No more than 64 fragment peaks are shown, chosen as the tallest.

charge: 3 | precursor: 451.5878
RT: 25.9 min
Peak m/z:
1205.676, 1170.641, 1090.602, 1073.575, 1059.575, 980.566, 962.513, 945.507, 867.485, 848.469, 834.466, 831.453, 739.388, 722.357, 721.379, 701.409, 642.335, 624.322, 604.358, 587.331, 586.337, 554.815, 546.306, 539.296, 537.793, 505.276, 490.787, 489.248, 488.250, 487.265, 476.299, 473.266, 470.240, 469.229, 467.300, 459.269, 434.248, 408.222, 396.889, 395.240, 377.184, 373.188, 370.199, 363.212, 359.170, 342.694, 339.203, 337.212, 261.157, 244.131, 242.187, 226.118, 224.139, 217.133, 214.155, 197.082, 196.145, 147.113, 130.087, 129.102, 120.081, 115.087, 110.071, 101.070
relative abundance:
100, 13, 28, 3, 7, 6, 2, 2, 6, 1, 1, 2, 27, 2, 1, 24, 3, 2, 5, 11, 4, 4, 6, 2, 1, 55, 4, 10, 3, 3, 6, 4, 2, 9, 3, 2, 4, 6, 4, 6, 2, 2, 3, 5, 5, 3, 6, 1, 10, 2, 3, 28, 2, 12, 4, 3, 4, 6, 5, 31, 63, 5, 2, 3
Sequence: FPQIKPHPFNK
Reliability: confident, 99%
PTMs: none | Chemical formula: C66H97N17O14 | Theoretical neutral mass: 1351.7401 Da | Explained intensity: 77% | Protein's organism: Sordaria macrospora | Stretches of unproven order: none
Assignments: imm(Q) (101.070) | imm(H) (110.071) | imm(F) (120.081) | y1-H2O (129.102) | y1-NH3 (130.087) | y1 (147.113) | a2 (217.133) | internal PQ (226.118) | internal IK (242.187) | y2-NH3 (244.131) | y2 (261.157) | internal PQI (339.203) | internal PFN (359.170) | internal KPH (363.212) | y6²⁺ (370.199) | b3 (373.188) | y3 (408.222) | y7²⁺ (434.248) | internal PQIK (467.300) | b8²⁺ (473.266) | internal IKPH (476.299) | y4-H2O (487.265) | y4-NH3 (488.250) | y8²⁺ (490.787) | y4 (505.276) | b9-H2O²⁺ (537.793) | y9-NH3²⁺ (546.306) | y9²⁺ (554.815) | y5 (642.335) | internal PQIKPH (701.409) | y6-NH3 (722.357) | y6 (739.388) | b7-NH3 (831.453) | b7 (848.469) | y7 (867.485) | y8 (980.566) | y10 (1205.676)

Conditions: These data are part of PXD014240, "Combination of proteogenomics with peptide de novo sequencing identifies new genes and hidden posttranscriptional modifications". Derived from Sordaria macrospora. The sample: strain: R19027 (wild type); genotype: wild type; genome: PRJNA391581; material: mycelium; time: 7 days; medium: BMM liquid medium; method: trypsin digestion, pH 8. Digestion was done with trypsin.